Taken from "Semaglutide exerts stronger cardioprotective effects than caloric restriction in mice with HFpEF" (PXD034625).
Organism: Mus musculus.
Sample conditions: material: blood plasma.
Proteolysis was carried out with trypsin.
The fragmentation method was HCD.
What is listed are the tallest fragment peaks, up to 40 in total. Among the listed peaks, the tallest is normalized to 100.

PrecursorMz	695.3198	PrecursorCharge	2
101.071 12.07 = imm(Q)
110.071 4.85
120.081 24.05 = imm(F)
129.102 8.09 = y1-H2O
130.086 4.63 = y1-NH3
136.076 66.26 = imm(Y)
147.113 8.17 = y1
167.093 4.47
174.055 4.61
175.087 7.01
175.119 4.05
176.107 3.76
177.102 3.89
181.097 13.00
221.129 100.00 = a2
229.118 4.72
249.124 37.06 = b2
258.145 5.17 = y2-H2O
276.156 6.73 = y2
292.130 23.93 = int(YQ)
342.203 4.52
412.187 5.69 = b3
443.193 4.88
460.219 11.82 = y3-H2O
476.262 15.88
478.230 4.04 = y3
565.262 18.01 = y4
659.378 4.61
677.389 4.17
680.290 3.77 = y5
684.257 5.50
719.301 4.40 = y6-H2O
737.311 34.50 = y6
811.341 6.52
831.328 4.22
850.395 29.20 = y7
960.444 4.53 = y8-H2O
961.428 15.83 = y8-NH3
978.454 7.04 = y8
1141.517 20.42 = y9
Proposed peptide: TFYQIGDSW(ox)EK (0.90)
Theoretical neutral mass: 1388.6248 Da
Bonds covered: 9 of 10
Source protein: Fibronectin (Fn1, P11276)
Observed mass: 1388.625 Da
Residues whose order the peaks leave open: T1-F2